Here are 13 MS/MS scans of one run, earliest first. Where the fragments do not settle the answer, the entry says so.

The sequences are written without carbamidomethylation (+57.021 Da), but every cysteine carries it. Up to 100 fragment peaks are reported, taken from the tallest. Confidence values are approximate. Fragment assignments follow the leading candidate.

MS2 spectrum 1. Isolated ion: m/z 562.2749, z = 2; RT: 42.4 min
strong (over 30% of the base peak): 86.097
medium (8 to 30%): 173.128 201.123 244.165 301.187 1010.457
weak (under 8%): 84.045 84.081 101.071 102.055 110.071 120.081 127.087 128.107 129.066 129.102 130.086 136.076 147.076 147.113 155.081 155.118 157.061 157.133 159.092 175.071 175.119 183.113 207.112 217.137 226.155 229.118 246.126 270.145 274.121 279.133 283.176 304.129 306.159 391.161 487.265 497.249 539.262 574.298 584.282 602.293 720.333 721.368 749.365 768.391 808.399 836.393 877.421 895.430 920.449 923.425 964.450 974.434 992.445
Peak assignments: -
Proposed sequence: no peptide assigned

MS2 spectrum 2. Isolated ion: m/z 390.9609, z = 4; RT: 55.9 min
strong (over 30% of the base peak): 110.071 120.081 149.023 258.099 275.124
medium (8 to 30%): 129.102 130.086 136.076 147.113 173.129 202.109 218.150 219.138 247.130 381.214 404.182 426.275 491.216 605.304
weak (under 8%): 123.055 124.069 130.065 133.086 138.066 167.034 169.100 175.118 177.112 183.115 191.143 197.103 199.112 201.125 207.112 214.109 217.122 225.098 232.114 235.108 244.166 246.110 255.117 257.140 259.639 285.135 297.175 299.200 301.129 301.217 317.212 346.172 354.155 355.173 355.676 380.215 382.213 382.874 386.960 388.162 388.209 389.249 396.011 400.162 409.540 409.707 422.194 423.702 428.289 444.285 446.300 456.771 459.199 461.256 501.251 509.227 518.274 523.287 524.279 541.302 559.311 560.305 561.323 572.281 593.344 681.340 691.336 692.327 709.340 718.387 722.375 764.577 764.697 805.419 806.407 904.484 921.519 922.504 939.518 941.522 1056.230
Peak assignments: -
Proposed sequence: unassigned

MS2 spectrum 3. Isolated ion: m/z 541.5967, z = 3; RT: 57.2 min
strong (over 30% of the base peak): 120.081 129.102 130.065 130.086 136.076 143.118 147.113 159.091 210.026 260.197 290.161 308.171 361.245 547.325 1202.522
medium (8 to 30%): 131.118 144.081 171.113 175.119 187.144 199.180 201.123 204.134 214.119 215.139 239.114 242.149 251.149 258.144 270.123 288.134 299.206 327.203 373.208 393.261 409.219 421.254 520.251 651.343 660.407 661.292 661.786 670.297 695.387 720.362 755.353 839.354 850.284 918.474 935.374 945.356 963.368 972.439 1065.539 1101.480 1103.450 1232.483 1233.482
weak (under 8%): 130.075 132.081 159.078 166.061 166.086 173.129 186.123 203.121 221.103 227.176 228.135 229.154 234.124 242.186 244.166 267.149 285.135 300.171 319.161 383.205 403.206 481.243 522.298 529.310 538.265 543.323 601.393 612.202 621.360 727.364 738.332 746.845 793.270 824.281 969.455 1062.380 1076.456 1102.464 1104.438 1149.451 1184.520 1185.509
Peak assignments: -
Proposed sequence: none found

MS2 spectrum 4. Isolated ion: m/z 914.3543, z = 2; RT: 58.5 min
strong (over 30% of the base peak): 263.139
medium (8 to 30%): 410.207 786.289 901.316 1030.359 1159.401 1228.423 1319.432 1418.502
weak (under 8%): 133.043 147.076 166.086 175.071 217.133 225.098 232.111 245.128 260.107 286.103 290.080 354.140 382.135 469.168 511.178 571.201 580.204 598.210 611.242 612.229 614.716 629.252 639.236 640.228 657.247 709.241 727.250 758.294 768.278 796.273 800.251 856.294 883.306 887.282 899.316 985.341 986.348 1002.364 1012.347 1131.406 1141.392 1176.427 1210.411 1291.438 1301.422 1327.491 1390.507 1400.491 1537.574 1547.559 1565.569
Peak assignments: -
Proposed sequence: not identified

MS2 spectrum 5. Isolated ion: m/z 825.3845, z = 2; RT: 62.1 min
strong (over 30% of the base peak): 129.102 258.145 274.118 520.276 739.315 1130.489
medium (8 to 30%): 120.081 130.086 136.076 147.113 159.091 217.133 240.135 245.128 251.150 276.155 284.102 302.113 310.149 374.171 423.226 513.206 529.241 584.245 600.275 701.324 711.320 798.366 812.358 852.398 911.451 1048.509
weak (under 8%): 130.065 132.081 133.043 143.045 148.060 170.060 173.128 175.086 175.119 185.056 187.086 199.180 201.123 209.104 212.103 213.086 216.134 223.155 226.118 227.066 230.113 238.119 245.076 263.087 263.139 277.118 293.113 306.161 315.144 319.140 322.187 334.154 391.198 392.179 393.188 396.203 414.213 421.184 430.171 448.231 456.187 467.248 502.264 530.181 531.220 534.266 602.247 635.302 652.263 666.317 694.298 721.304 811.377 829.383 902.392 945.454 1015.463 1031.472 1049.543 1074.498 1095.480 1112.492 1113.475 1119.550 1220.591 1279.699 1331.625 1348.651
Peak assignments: -
Proposed sequence: unidentified

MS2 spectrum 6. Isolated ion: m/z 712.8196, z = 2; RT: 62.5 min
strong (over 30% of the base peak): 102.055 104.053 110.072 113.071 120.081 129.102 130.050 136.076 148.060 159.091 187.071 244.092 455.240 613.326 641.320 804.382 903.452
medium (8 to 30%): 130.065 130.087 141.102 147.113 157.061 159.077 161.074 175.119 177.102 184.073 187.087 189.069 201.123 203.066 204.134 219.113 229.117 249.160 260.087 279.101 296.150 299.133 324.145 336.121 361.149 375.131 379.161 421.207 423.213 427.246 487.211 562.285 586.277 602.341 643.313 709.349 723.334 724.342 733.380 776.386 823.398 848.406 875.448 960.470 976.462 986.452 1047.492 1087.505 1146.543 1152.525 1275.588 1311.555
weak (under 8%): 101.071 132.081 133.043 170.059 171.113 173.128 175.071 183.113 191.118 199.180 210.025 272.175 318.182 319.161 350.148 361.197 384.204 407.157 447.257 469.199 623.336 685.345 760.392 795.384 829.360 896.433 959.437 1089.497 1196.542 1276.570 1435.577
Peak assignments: -
Proposed sequence: unidentified

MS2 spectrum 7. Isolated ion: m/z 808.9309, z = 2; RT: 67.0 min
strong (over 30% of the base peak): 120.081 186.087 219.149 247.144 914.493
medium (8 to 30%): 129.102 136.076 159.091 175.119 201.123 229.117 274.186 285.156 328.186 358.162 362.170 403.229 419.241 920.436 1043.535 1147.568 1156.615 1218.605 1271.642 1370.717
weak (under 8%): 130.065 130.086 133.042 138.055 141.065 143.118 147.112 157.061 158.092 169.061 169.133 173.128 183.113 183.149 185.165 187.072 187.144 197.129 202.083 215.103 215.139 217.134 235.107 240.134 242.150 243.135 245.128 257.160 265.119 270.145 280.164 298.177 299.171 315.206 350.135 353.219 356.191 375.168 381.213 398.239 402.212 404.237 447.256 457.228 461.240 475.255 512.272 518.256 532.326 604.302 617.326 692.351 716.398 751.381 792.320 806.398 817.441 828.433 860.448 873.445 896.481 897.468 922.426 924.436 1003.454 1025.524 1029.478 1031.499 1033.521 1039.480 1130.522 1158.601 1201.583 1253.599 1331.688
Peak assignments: 120.081 = imm(F), 133.042 = imm(C(cam)), 158.092 = a2, 169.061 = b2-NH3, 175.119 = y1, 186.087 = b2, 257.160 = a3, 285.156 = b3, 299.171 = int IAN, 381.213 = b4-NH3, 398.239 = b4, 402.212 = y3-NH3, 419.241 = y3, 532.326 = y4, 692.351 = y5, 806.398 = y6, 920.436 = y7, 1033.521 = y8, 1147.568 = y9, 1201.583 = y10-NH3, 1218.605 = y10, 1331.688 = y11
Proposed sequence: ANVIANINNCLPFR via the M+1 peak
Reliability: fairly high
Also possible: none close
Molecular formula: C70H114N22O20S | Theoretical neutral mass: 1614.8300 Da

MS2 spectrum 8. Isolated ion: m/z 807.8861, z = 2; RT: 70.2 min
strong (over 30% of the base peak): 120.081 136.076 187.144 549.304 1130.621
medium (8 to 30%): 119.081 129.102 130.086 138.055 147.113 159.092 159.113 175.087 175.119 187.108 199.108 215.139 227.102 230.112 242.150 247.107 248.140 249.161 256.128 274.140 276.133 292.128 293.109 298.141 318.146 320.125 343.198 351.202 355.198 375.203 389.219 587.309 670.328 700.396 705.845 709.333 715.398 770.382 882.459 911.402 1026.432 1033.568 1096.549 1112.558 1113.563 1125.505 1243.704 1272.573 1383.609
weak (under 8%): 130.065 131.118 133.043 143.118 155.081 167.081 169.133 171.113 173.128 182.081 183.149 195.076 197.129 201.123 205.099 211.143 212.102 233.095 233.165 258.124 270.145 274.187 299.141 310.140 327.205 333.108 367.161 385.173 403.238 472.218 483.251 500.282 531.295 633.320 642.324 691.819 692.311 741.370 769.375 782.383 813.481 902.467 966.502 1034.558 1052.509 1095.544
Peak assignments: -
Proposed sequence: unassigned
Seems to contain ions of: SVSVLPGYLISPEVR/2 at m/z 808.46, with 175.119 = y1, 187.108 = b2, 274.140 = b3, 274.187 = y2, 500.282 = y4, 700.396 = y6, 813.481 = y7, 1033.568 = y9, 1130.621 = y10, 1243.704 = y11

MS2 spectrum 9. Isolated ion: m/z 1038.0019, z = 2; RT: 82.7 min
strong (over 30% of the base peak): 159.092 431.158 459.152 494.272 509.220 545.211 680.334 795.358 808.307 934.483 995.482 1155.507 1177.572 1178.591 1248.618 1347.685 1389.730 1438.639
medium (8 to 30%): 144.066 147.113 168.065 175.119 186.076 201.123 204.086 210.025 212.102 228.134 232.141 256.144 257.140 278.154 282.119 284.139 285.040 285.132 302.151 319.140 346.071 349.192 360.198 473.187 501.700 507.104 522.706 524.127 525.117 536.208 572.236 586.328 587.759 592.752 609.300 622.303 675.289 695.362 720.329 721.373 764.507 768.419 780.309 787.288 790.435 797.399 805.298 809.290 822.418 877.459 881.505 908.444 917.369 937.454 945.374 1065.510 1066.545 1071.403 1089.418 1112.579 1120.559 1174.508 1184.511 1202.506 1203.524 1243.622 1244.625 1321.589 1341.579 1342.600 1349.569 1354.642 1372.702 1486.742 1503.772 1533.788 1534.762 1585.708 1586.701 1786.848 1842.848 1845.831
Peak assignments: -
Proposed sequence: not identified

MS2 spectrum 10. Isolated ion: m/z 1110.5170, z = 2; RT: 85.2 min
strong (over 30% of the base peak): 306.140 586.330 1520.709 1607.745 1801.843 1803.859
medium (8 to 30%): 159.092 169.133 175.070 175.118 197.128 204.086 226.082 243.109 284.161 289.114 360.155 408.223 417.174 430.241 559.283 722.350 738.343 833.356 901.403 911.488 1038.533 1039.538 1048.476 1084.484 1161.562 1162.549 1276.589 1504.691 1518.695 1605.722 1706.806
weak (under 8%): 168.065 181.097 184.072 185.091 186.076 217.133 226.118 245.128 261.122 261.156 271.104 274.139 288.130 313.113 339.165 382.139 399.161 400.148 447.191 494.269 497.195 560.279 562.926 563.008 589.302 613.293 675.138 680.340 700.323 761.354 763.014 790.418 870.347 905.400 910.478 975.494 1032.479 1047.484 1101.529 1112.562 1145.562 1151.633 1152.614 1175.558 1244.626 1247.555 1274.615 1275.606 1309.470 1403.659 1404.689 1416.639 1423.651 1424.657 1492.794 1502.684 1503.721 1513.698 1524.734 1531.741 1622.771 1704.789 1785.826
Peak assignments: -
Proposed sequence: unassigned

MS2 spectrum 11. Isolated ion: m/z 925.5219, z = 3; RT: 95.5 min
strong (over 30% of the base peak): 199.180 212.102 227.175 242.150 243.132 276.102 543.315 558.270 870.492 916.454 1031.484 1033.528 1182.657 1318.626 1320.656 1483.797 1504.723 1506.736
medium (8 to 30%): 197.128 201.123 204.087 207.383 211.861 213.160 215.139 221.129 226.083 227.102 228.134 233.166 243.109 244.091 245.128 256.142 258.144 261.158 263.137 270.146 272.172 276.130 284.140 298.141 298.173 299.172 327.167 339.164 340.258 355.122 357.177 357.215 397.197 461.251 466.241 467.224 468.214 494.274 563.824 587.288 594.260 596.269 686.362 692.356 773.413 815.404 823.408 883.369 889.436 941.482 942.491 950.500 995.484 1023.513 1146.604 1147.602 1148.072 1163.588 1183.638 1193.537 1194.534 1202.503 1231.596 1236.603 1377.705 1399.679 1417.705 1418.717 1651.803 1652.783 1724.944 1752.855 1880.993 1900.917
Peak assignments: 199.180 = a2, 227.175 = b2, 340.258 = b3, 357.215 = y3-H2O, 543.315 = y5, 870.492 = b18-NH3^2, 1483.797 = y13, 1724.944 = y16, 1880.993 = y18
Proposed sequence: LLIEPTAGVGVAAVLSQHFQTVPAEVK
Reliability: very low
Also possible: none close

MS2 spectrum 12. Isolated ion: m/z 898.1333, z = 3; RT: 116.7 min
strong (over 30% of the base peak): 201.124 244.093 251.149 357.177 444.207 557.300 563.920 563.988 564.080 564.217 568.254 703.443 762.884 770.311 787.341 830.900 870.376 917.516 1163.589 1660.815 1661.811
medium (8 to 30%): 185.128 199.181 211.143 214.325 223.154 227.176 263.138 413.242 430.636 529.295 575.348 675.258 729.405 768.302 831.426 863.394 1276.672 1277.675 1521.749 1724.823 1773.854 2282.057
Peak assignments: -
Proposed sequence: no peptide assigned
Seems to contain ions of: SLQDIIAILGM[+15.9949]DELSEEDKLTVSR/3 at m/z 897.80, with 201.124 = b2, 444.207 = b4, 575.348 = y5, 703.443 = y6, 1163.589 = y10, 1276.672 = y11

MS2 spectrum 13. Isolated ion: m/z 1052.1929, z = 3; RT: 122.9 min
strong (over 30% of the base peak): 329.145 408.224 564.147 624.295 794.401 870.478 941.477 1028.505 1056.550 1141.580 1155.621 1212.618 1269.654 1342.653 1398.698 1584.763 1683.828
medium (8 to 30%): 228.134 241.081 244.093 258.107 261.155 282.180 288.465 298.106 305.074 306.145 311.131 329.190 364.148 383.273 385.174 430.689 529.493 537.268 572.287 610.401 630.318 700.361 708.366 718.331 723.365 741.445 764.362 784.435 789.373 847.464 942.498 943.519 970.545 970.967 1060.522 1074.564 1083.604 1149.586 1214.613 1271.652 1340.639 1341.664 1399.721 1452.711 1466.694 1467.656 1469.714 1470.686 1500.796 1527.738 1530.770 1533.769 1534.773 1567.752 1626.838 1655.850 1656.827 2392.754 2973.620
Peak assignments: -
Proposed sequence: none found

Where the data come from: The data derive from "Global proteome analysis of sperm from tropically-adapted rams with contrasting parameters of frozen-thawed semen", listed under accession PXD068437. Species: Ovis aries. Label-free shotgun proteomics of sperm from tropically adapted hair rams classified as high or low semen freezability based on the loss of post-thaw motility. Each ram contributed two pooled sperm samples, from odd- and even-numbered collection days, each run in technical duplicate. The aim was to find proteins linked to sperm cryotolerance. Washed sperm lysed in urea buffer, acetone-precipitated, reduced with DTT, alkylated with iodoacetamide, trypsin digested, C18 desalted; nano-UHPLC C18 with 170 min gradient, Q Exactive Plus, positive-mode DDA top-20 HCD, technical duplicates. Sample details: strain: hair sheep. The protease used was trypsin. For these measurements the instrument was Q Exactive Plus.